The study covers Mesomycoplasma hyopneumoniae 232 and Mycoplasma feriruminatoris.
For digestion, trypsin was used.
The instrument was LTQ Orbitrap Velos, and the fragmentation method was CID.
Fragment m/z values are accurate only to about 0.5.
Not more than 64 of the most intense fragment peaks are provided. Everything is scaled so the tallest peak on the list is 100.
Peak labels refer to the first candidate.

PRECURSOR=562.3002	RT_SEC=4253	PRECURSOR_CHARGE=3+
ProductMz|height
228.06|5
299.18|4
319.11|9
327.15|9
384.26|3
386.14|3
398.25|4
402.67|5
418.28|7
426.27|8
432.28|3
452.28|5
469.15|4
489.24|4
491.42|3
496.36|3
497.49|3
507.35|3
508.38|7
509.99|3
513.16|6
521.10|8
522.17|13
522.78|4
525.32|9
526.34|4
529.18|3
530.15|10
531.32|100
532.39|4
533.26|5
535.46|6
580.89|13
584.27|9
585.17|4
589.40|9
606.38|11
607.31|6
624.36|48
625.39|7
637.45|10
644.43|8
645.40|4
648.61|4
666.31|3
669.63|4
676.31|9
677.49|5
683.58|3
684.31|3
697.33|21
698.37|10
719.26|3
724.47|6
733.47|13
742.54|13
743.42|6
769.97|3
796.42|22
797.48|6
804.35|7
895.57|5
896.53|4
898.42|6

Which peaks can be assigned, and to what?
{"299.18": "b3", "319.11": "y3", "418.28": "y4", "452.28": "y8++", "525.32": "b5", "530.15": "y5-NH3", "531.32": "y10++", "580.89": "y11++", "606.38": "b6-H2O", "624.36": "b6", "637.45": "y12++", "676.31": "y6", "733.47": "y14-H2O++", "742.54": "y14++", "804.35": "y7"}

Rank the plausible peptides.
SNPILVGTVQEEVGSR [0.99]

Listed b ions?
b3, b5 and b6.

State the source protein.
Endo-1,4-beta-glucanase (celM, Q601F0, Mesomycoplasma hyopneumoniae), residues 201 to 216.